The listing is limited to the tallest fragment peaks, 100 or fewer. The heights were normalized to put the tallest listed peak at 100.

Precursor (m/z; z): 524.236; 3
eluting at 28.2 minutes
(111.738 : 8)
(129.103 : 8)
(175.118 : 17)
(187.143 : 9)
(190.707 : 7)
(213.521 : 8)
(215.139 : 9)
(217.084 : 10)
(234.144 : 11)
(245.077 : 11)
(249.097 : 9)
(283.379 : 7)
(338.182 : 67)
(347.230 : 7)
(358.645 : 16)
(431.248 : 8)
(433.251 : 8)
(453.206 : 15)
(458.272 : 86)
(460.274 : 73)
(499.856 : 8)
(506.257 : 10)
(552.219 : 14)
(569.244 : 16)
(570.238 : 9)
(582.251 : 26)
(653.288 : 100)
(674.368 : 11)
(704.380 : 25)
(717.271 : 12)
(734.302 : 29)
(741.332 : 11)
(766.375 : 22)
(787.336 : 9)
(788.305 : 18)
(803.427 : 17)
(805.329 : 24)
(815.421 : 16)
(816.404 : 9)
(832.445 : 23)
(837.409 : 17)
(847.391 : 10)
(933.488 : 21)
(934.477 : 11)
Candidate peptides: {"QHAYSM(+15.99)ALAEDYR": "confident"}
PTMs: oxidation on M6
Chemical formula: C67H99N19O23S
Share of listed intensity explained: 45%
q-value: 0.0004
Protein: Synapsin-3 (Syn3, O70441)
Protein positions: 165-177
Species: Rattus norvegicus
Measured neutral mass: 1569.686 Da
Residues the ladder does not order: Q1-M6
Peak assignments: 175.118 is y1, 338.182 is y2, 453.206 is y3, 582.251 is y4, 653.288 is y5, 766.375 is y6, 837.409 is y7, 805.329 is b7, 249.097 is b2-NH3, 569.244 is b5-H2O, 717.271 is b6-NH3, 358.645 is b6-H2O²⁺, 741.332 is b7-CH4SO, 788.305 is b7-NH3, 217.084 is ED-CO internal, 245.077 is ED internal

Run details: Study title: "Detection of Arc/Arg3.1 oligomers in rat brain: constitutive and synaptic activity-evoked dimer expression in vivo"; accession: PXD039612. Sample source (organism): Rattus norvegicus. The protein sample was treated with trypsin for digestion. MS instrument: Orbitrap Exploris 480 | fragmentation: HCD.